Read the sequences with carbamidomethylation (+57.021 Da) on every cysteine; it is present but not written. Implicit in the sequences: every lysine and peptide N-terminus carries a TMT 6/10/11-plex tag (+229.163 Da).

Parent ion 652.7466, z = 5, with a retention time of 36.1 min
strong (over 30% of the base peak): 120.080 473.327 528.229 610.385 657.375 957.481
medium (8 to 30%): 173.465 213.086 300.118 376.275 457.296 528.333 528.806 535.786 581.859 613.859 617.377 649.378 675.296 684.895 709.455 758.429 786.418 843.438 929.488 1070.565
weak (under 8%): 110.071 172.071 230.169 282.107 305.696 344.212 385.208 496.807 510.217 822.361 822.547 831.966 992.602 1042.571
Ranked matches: {"NIAEEGNIPDSLDFFAAGLSM[+15.9949]IVHPK": "very high"}
Elemental formula: C141[13C]8H233N33[15N]2O44S; Monoisotopic mass: 3258.7000 Da; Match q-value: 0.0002; Protein: coproporphyrinogen oxidase (CTHT_0005000, G0RY10); Protein positions: 103-128; Order taken from the database: P9-D13, G18-L19, S20-I22
Peak identities: 473.33 y2, 957.48 b7, 120.08 imm F, 657.38 b4, 528.23 PDSLD internal, 610.39 y3, 528.33 b3, 1070.57 b8, 613.86 y9++, 843.44 b6, 684.90 y11++, 649.38 y10++, 786.42 b5, 457.30 b2, 528.81 y7++, 300.12 PDS internal, 709.46 y4, 376.28 y1, 675.30 PDSLDF internal, 758.43 y12++, 929.49 a7, 213.09 PD internal, 581.86 y9-CH4SO++, 617.38 y10-CH4SO++, 305.70 y3++, 282.11 PDS-H2O internal, 496.81 y7-CH4SO++, 172.07 GN internal, 1042.57 a8, 110.07 imm H, 992.60 y7-CH4SO, 230.17 cleaved tag, 831.97 y13++, 344.21 b1

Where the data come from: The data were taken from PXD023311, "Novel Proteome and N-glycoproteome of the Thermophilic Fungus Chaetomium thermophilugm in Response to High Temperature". The sample analysed here came from Thermochaetoides thermophila. Conditions of this sample: strain: CGMCC 3.17990; material: mycelium; medium: CCM medium; time: 3 days growth; temperature: 30, 50 and 55 °C mixed in one TMT set; fraction: 10. Protease used: trypsin. Acquisition: HCD on Q Exactive Plus.